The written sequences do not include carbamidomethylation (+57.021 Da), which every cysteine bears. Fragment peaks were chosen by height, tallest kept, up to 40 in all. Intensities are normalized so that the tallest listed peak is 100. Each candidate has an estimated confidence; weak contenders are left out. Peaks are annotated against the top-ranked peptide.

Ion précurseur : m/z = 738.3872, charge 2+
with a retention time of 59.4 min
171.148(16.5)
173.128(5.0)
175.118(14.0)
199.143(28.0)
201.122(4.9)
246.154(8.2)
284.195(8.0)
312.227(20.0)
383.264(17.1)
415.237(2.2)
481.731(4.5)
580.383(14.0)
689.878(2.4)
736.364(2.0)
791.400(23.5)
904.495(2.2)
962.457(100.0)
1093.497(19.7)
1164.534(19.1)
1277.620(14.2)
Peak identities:
175.118 → y1 +R
736.364 → y6
962.457 → y8 +PE
481.731 → y8++
1093.497 → y9 +M
1164.534 → y10 +A
1277.620 → y11 +L
199.143 → b2 +VV
312.227 → b3 +L
383.264 → b4 +A
171.148 → a2
173.128 → SL-CO internal
201.122 → SL internal
284.195 → VLA internal
415.237 → VLAM internal
Putative peptide: VVLAMPETMSLER (confident, 99%)
Molecular formula: C63H110N16O20S2 | Precursor error: +5.1 ppm | Explained intensity: 85% | Bonds covered: 6 of 12 | Neutral mass: 1474.760 Da | Order taken from the database: P6-E7, T8-E12

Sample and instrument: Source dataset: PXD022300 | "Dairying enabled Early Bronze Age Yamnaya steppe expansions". Sample conditions: organism: Homo sapiens; material: dental calculus (ancient). Protease for the digest: trypsin. Spectra from Q Exactive HF.